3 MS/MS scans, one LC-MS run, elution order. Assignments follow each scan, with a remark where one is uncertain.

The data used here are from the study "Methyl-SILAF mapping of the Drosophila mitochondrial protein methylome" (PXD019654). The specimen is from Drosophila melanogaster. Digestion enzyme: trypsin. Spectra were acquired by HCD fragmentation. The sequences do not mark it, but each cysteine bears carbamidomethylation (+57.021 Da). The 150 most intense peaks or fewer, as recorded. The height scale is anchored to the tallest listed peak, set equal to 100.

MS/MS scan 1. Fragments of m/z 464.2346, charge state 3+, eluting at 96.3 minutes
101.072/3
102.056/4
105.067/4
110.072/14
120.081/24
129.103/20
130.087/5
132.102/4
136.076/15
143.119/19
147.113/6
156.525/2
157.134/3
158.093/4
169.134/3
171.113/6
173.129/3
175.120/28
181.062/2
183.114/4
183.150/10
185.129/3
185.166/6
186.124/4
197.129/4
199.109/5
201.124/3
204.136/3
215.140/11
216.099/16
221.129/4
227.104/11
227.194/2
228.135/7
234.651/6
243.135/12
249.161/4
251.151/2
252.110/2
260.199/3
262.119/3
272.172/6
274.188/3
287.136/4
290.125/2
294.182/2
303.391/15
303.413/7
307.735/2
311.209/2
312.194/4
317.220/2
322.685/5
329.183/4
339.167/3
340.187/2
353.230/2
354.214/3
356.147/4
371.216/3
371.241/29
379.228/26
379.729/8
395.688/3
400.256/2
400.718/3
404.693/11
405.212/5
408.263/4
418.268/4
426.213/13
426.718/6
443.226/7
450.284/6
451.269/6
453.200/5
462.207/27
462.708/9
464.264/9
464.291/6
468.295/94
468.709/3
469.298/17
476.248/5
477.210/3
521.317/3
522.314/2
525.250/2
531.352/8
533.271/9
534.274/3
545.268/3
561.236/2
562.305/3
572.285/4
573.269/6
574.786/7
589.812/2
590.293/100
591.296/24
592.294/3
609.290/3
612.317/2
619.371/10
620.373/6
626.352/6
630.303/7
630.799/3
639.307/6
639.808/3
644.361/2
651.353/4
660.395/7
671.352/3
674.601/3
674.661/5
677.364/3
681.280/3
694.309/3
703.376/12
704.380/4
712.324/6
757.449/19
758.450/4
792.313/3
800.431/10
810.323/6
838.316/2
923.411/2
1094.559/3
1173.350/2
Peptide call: IEVISVEDPPVR plus a calcium ion in place of two protons (+37.947 Da), site not determined [90%]
Fragment annotation:
  102.056 immonium E
  158.093 y1-NH3+
  175.120 y1+
  186.124 y3++
  215.140 a2+
  234.651 y4++
  243.135 b2+
  274.188 y2+
  294.182 PPV internal
  353.230 y3-H2O+
  354.214 y3-NH3+
  371.241 y3+
  450.284 y4-H2O+
  451.269 y4-NH3+
  468.295 y4+
  468.709 y8++
  469.298 y4+ isotope
  525.250 y9++
  574.786 y10++
  630.303 y11-H2O++
  630.799 y11-H2O++ isotope
  639.307 y11++
  639.808 y11++ isotope
  923.411 b8+

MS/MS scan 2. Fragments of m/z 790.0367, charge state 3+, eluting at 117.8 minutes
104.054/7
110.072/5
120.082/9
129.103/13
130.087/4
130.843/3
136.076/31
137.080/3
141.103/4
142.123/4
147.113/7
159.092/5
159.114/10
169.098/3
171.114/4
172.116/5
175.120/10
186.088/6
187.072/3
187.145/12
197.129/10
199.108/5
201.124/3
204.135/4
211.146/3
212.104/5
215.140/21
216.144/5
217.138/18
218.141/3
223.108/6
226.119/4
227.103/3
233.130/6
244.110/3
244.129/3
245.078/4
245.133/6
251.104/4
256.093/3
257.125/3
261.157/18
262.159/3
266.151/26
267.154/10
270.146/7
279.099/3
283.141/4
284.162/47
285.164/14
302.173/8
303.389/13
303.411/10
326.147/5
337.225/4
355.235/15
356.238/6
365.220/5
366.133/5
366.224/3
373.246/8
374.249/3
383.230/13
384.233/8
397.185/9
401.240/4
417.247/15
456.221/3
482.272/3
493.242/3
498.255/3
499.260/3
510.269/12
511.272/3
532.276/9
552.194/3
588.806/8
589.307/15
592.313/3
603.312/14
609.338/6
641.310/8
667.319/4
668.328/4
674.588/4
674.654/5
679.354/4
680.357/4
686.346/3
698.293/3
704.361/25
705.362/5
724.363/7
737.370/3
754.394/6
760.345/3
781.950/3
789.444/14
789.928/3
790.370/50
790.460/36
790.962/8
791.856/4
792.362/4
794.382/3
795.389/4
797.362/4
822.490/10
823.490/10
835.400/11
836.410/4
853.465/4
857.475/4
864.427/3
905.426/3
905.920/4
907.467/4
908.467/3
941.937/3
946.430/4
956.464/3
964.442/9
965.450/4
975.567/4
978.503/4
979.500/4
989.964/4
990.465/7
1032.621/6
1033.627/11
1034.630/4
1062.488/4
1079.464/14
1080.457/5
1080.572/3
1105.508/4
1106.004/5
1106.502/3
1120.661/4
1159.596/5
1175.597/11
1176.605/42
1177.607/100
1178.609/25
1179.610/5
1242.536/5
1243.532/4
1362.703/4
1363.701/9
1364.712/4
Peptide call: MLPNNAIVDASYDEMTADGVNK [99%]
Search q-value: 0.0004
Fragment annotation:
  104.054 immonium M
  129.103 y1-H2O+
  130.087 y1-NH3+
  136.076 immonium Y
  137.080 immonium Y isotope
  147.113 y1+
  217.138 a2+
  218.141 a2+ isotope
  244.129 y2-NH3+
  245.133 b2+
  261.157 y2+
  262.159 y2+ isotope
  326.147 PNN internal
  366.133 SYD internal
  397.185 PNNA internal
  417.247 y4+
  510.269 PNNAI internal
  511.272 PNNAI internal isotope
  532.276 y5+
  603.312 y6+
  609.338 PNNAIV internal
  641.310 b6+
  686.346 y7-H2O+
  704.361 y7+
  705.362 y7+ isotope
  737.370 b7-NH3+
  754.394 b7+
  835.400 y8+
  836.410 y8+ isotope
  853.465 b8+
  946.430 y9-H2O+
  964.442 y9+
  965.450 y9+ isotope
  1062.488 y20++
  1079.464 y10+
  1242.536 y11+
  1243.532 y11+ isotope

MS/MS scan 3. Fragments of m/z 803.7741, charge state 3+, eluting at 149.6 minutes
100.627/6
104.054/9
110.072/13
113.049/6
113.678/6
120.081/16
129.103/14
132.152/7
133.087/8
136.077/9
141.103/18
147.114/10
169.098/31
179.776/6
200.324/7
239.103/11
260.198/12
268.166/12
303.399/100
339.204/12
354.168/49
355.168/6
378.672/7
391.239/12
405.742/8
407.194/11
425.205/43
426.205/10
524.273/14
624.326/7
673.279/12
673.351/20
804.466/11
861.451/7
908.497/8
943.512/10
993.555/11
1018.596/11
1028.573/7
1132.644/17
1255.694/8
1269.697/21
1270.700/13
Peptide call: (fo)-IDPAVAAFVDIHNTLVNSLMIK [40%]
Fragment annotation:
  104.054 immonium M
  110.072 immonium H
  120.081 immonium F
  129.103 y1-H2O+
  141.103 PA-CO internal
  147.114 y1+
  169.098 PA internal
  239.103 b2-H2O+
  260.198 y2+
  268.166 PAV internal
  339.204 PAVA internal
  354.168 b3+
  355.168 b3+ isotope
  391.239 y3+
  407.194 b4-H2O+
  425.205 b4+
  426.205 b4+ isotope
  524.273 b5+
  943.512 y17++
  1018.596 y9+
  1028.573 y19++
  1132.644 y10+
  1269.697 y11+
  1270.700 y11+ isotope